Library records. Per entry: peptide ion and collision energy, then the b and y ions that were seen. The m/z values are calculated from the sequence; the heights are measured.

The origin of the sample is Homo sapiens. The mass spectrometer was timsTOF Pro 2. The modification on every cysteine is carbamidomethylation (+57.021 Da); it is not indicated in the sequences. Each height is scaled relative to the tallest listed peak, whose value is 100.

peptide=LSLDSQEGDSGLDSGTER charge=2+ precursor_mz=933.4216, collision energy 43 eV
304.162 97 y2+
429.234 48 b4+
462.231 39 y4+
516.266 33 b5+
549.263 100 y5+
644.325 60 b6+
664.290 46 y6+
773.368 62 b7+
777.374 33 y7+
830.389 38 b8+
834.395 20 y8+
921.427 85 y9+
945.416 41 b9+
1032.448 41 b10+
1036.454 42 y10+
1093.476 23 y11+
1202.554 18 b12+
1222.518 29 y12+
1437.609 24 y14+

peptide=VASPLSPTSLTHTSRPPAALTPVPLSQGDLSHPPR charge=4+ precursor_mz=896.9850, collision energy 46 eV
258.145 82 b3+
297.161 100 y5++
369.224 81 y3+
506.283 43 y4+
555.314 68 b6+
593.315 86 y5+
603.815 43 y11++
652.341 72 y12++
706.399 44 y6+
750.402 39 y14++
800.926 30 y15++
816.939 84 b16++
821.426 73 y7+
878.448 54 y8+
1092.095 63 b22++
1093.538 47 y10+
1141.629 57 b23++
1292.684 43 b13+
1303.675 44 y12+

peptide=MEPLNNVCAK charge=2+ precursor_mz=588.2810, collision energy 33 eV
378.181 31 y3+
477.249 48 y4+
699.313 25 b6+
705.335 100 y6+
818.419 65 y7+
915.472 53 y8+
1044.514 28 y9+